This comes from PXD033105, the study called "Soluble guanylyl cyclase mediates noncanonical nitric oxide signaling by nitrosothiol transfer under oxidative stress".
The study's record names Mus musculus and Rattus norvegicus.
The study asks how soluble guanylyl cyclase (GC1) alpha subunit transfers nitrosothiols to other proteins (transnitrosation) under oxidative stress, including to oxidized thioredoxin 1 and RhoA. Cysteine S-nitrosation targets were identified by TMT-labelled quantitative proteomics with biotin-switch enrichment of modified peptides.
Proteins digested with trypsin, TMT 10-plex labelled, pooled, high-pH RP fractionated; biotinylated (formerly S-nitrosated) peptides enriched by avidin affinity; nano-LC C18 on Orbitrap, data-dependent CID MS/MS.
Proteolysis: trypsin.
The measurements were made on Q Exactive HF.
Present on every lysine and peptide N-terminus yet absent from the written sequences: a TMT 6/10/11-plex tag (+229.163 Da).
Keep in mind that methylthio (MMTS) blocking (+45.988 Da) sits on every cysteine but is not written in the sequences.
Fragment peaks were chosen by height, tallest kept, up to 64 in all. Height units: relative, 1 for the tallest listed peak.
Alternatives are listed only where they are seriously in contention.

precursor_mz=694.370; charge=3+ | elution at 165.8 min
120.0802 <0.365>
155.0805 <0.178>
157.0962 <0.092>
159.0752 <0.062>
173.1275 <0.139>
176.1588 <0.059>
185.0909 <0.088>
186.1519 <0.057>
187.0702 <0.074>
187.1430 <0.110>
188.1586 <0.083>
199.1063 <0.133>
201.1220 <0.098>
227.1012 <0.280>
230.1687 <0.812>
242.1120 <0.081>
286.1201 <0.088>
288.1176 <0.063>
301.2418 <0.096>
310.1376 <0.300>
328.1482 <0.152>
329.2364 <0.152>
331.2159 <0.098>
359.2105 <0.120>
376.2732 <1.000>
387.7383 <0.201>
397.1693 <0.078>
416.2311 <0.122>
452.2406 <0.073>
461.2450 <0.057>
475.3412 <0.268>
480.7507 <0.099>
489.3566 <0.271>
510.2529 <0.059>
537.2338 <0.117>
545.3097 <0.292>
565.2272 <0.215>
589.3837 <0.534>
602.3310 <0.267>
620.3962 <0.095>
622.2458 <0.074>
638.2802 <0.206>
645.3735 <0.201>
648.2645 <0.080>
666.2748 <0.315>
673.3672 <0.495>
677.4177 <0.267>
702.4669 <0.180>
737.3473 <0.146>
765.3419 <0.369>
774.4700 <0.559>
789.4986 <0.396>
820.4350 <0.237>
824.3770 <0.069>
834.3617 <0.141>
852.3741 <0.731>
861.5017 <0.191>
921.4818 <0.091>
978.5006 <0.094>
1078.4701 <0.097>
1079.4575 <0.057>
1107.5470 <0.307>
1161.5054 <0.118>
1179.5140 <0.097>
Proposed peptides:
1. EGCTVSPETISLNVK, 99%
Modified residues: only the fixed ones; Calculated mass: 2080.0950 Da; Matched intensity: 51%; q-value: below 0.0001; Precursor neutral mass: 2080.088 Da
Peak identities:
376.2732  y(1) +K
475.3412  y(2) +V
589.3837  y(3) +N
702.4669  y(4) +L
789.4986  y(5) +S
359.2105  b(1) +E
416.2311  b(2) +G
565.2272  b(3) +C
666.2748  b(4) +T
765.3419  b(5) +V
852.3741  b(6) +S
1078.4701  b(8) +PE
1179.5140  b(9) +T
648.2645  b(4)-18
834.3617  b(6)-18
1161.5054  b(9)-18
331.2159  a(1)
537.2338  a(3)
638.2802  a(4)
737.3473  a(5)
824.3770  a(6)
310.1376  internal-PET-18
328.1482  internal-PET
230.1687  whole tag